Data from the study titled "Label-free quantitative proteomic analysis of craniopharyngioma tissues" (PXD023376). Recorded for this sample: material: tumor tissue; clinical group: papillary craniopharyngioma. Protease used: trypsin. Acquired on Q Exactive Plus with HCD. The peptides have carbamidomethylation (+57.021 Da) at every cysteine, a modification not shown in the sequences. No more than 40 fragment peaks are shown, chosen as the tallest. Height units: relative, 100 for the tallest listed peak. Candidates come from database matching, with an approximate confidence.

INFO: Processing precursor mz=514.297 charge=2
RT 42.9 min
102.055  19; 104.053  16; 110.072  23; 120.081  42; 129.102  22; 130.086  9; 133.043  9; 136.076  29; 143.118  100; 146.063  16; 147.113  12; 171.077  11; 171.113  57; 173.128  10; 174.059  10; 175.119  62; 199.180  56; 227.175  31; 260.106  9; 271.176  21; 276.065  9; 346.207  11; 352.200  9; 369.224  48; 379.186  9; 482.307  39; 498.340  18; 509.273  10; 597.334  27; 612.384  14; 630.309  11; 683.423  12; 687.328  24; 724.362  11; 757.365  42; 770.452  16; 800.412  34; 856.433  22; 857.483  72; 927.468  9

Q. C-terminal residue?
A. Residue: arginine (R).

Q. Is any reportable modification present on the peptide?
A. The answer is no.

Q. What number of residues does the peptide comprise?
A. 10 amino acid residues.

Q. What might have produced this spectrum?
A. AVSSANPLLR
Probability: 99%

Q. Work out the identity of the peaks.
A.
- y1, 175.119
- y4, 498.340
- y5, 612.384
- y6, 683.423
- y7, 770.452
- y8, 857.483
- b2, 171.113
- y2-NH3, 271.176
- a2, 143.118

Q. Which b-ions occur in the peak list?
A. b2.

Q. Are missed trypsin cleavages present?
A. No.

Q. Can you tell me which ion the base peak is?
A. The annotation at m/z 143.118 is a2, which stands for the first 2 residues (AV), charge 1+, minus CO.